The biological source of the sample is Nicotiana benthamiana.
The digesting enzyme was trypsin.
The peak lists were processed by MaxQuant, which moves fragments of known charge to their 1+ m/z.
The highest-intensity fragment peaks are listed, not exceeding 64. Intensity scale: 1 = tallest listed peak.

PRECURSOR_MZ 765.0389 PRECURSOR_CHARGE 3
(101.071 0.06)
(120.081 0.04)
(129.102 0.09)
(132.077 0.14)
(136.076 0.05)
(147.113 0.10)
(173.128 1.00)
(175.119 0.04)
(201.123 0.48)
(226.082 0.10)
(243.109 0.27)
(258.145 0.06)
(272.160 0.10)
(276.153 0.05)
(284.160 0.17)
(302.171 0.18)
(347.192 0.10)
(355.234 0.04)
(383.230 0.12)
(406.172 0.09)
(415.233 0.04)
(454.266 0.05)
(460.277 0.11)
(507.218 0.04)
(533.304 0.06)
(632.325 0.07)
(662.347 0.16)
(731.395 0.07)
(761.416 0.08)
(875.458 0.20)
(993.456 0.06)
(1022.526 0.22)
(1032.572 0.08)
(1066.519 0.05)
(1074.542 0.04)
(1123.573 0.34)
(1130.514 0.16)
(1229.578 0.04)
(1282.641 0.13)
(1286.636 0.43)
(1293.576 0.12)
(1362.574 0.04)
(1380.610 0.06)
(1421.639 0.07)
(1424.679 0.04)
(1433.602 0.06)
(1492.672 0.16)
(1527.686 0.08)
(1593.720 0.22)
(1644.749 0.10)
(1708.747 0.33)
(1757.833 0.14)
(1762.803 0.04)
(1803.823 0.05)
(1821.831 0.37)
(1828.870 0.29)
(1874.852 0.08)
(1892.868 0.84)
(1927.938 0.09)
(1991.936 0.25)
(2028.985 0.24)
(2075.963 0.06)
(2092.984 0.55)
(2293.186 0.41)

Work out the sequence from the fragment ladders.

For the precursor at m/z 765.0389 in charge state 3+, the neutral mass is 2292.095 Da.

From a start of water plus a proton (19.018), the y ions read from the C-terminal end:
y1 147.113: +128.095 = K
y2 276.153: +129.040 = E
y3 347.192: +71.039 = A
y4 460.277: +113.085 = L/I
y6 632.325: +172.048 = a gap consistent with D + G
y7 731.395: +99.070 = V
y9 993.456: +262.061 = a gap consistent with D + M(+15.99), or M + M
y10 1130.514: +137.058 = H
y11 1293.576: +163.062 = Y
y12 1421.639: +128.063 = Q
y13 1492.672: +71.033 = A
y14 1593.720: +101.048 = T
y15 1708.747: +115.027 = D
y16 1821.831: +113.084 = L/I
y17 1892.868: +71.037 = A
y18 1991.936: +99.068 = V
y19 2092.984: +101.048 = T
MH+ exceeds the last y ion by 200.12, corresponding to a gap consistent with L/I + S, or T + V

The b series is read from the N-terminus and starts from a proton (1.007):
b2 201.123: +200.116 = a gap consistent with L/I + S, or T + V
b3 302.171: +101.048 = T

So far the sequence reads {200.116}TVALDTAQYH{262.061}V{172.048}LAEK, with masses in place of the unread parts. Each L may be isoleucine.

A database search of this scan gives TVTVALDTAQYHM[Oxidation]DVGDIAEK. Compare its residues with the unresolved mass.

Gap 200.116 -> TV (200.116)
Gap 262.061 -> M[Oxidation]D (262.062)
Gap 172.048 -> GD (172.048)
Calculated mass 2292.094 Da; observed 2292.095 Da.

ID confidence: 99%
Annotated peaks: 101.071 Imm-Q | 129.102 y1-H2O | 136.076 Imm-Y | 147.113 y1 | 173.128 a2 | 201.123 b2 | 258.145 y2-H2O | 272.160 TVA internal | 276.153 y2 | 284.160 b3-H2O | 302.171 b3 | 347.192 y3 | 383.230 b4-H2O | 454.266 b5-H2O | 460.277 y4 | 632.325 y6 | 731.395 y7 | 993.456 y9 | 1066.519 y10-CH4SO | 1130.514 y10 | 1229.578 y11-CH4SO | 1282.641 b12-H2O | 1293.576 y11 | 1421.639 y12 | 1492.672 y13 | 1593.720 y14 | 1644.749 b15-NH3 | 1708.747 y15 | 1757.833 y16-CH4SO | 1803.823 y16-H2O | 1821.831 y16 | 1828.870 y17-CH4SO | 1874.852 y17-H2O | 1892.868 y17 | 1927.938 y18-CH4SO | 1991.936 y18 | 2028.985 y19-CH4SO | 2075.963 y19-NH3 | 2092.984 y19